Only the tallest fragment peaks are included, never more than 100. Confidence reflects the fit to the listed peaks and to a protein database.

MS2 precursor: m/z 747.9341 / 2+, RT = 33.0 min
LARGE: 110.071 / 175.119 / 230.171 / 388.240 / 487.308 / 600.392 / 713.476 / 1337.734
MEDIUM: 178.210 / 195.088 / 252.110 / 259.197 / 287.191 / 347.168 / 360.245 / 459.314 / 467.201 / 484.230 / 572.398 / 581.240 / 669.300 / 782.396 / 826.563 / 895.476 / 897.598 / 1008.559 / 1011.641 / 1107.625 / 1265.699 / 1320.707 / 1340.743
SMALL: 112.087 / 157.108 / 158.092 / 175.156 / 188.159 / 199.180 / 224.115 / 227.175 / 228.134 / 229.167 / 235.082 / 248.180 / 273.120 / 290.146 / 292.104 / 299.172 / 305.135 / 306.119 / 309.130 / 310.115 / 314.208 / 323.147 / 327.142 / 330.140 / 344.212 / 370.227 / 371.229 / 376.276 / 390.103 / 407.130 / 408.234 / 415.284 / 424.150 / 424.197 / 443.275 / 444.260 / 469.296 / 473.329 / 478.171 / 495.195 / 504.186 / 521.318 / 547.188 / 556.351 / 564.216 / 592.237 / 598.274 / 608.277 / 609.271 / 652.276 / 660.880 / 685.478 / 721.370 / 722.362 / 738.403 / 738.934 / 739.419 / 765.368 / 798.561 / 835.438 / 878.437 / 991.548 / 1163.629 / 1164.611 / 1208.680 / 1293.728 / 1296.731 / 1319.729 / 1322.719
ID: (+229.16)-GTVIIIANHGDR
Posterior probability: 99%
Molecular formula: C62[13C]4H112N19[15N]O19
Calculated mass: 1493.8517 Da
Share of listed intensity explained: 72%
Protein: UTP--glucose-1-phosphate uridylyltransferase (Ugp2, Q91ZJ5)
Position in protein: 474-485
Organism: Mus musculus
Fragment annotation: y1 (175.119), y2 (290.146), y3 (347.168), y4 (484.230), y5 (598.274), y6 (669.300), y7 (782.396), y8 (895.476), y9 (1008.559), y10 (1107.625), y11 (1208.680), b1 (287.191), b2 (388.240), b3 (487.308), b4 (600.392), b5 (713.476), b6 (826.563), b7 (897.598), b8 (1011.641), b11 2+ (660.880), y1-H2O (157.108), y1-NH3 (158.092), y2-NH3 (273.120), y3-NH3 (330.140), y4-NH3 (467.201), y5-NH3 (581.240), y6-NH3 (652.276), y7-NH3 (765.368), b2-H2O (370.227), b3-H2O (469.296), a1 (259.197), a2 (360.245), a3 (459.314), a4 (572.398), a5 (685.478), a6 (798.561), precursor-H2O 2+ (738.934), precursor-NH3 2+ (739.419), internal-HG (195.088), internal-II-CO (199.180), internal-NH-CO (224.115), internal-II (227.175), internal-NH (252.110), internal-IAN (299.172), internal-NHG (309.130), internal-HGD (310.115), internal-TVI (314.208), internal-ANH (323.147), Imm-H (110.071), Imm-R-NH3 (112.087), tag ion (230.171)

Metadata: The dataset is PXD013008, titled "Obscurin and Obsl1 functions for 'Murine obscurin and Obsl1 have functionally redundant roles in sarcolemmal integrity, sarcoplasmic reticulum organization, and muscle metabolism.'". The material is from Mus musculus. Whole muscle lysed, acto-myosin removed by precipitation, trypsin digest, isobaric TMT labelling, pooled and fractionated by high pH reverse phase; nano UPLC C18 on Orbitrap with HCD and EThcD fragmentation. Recorded for this sample: run type: fraction series; material: soleus muscle. Digestion was done with trypsin. Spectra were recorded on LTQ Orbitrap Elite using HCD fragmentation.